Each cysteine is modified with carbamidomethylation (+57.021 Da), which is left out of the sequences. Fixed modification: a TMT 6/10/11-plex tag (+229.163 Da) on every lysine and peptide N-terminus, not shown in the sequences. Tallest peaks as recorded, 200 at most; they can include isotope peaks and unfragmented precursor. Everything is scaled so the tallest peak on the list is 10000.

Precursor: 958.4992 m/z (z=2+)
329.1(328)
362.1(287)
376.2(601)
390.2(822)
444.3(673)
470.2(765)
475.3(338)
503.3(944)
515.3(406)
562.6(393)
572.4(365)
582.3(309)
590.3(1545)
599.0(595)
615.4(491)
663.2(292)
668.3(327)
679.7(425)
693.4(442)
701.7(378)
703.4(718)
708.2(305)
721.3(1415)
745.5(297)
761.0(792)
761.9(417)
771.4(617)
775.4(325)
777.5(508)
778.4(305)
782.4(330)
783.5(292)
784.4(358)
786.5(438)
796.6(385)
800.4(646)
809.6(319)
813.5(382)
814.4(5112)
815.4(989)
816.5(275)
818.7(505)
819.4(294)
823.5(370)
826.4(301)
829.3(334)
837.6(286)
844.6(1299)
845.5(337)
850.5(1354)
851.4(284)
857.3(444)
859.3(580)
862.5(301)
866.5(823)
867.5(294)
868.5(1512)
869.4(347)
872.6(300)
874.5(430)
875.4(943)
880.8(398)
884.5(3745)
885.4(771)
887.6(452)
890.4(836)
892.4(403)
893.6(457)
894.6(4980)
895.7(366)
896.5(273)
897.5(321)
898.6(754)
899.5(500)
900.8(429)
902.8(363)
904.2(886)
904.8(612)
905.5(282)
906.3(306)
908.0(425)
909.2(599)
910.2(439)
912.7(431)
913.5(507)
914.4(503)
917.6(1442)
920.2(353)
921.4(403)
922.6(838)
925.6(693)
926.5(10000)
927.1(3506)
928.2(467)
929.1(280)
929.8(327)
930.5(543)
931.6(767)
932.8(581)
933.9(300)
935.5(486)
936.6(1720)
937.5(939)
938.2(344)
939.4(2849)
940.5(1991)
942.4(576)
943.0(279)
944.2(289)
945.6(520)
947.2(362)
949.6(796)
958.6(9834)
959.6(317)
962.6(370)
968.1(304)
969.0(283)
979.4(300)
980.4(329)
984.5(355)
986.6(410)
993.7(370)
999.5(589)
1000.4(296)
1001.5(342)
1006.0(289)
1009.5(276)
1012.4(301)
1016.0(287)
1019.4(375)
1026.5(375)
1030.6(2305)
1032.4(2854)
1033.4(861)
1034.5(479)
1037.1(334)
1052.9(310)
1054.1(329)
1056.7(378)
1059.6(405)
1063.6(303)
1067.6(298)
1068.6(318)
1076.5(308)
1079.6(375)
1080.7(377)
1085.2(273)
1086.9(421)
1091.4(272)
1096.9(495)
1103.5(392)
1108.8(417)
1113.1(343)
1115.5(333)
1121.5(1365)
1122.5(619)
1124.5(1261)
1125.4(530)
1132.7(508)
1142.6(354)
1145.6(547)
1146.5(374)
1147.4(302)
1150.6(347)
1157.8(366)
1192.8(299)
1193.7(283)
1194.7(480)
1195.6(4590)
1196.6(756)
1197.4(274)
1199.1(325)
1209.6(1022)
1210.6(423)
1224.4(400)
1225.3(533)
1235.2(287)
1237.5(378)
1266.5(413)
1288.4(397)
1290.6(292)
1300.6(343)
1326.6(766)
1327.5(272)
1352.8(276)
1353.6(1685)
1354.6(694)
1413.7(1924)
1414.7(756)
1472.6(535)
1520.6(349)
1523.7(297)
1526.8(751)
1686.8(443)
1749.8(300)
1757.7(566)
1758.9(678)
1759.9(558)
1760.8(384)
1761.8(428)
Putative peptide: CISMPVDISGLQGGPR
Estimated confidence: 99%
Modified residues: only the fixed ones
Theoretical neutral mass: 1914.9858 Da
Error: -1.0 ppm
Intensity explained: 21%
Bond coverage: 8 of 15
From protein: Patatin-like phospholipase domain-containing protein 6 (Pnpla6, Q3TRM4)
Protein positions: 403-418
Order taken from the database: P5-V6, S9-G13, G14-R16
Assignments: y12 (1195.6); y9 (884.5); b7 (1032.4); y14 (1413.7); b3 (590.3); b6 (917.6); b4 (721.3); b2 (503.3); b7 isotope (1033.4); y9-H2O (866.5); b1 (390.2); y9 isotope (885.4); y13 (1326.6); y12 isotope (1196.6); y14 isotope (1414.7); y15 (1526.8); b4-H2O (703.4); b5-H2O (800.4); y8 (771.4); y10 (999.5); b8 (1145.6); a4 (693.4); b8 isotope (1146.5); b3-H2O (572.4); a2 (475.3); y3 (329.1); y10 isotope (1000.4); a1 (362.1); y13 isotope (1327.5)

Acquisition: Derived from Mus musculus. Proteolytic enzyme: trypsin. The peptide ions were fragmented by CID; the mass spectrometer was Orbitrap Fusion Lumos. The fragment scans are low resolution (about ±0.5 m/z).